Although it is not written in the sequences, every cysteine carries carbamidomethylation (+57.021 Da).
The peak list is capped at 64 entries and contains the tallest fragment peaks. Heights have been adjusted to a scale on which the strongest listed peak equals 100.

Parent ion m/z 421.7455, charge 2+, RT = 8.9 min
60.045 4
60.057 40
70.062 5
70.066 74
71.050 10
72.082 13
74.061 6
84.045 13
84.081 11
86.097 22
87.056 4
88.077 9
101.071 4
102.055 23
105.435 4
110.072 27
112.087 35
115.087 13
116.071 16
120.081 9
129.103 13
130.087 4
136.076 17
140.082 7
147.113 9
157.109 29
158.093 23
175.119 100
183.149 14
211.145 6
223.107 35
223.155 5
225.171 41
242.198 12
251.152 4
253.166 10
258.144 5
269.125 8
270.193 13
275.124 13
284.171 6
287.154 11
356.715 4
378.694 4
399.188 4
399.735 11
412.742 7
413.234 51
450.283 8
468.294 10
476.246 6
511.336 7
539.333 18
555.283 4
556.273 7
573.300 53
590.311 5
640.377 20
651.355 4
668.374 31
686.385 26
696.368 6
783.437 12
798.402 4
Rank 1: RLPTAER
Confidence: 99%
Mods: none
Chemical formula: C35H63N13O11
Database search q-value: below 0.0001
Observed mass: 841.476 Da
Stretches of unproven order: none
Annotated peaks: 70.066 is immonium P | 74.061 is immonium T | 84.045 is immonium E-H2O | 86.097 is immonium L/I | 102.055 is immonium E | 112.087 is immonium R-NH3 | 157.109 is y1-H2O | 158.093 is y1-NH3 | 175.119 is y1 | 183.149 is int. LP-CO | 211.145 is int. LP | 242.198 is a2 | 253.166 is b2-NH3 | 270.193 is b2 | 287.154 is y5(2+) | 399.188 is int. PTAE | 412.742 is precursor-H2O(2+) | 413.234 is precursor-NH3(2+) | 450.283 is b4-H2O | 468.294 is b4 | 476.246 is y4 | 511.336 is a5 | 539.333 is b5 | 556.273 is y5-NH3 | 573.300 is y5 | 640.377 is a6 | 668.374 is b6 | 686.385 is y6

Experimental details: Protease: trypsin. Note that fragmentation was by HCD.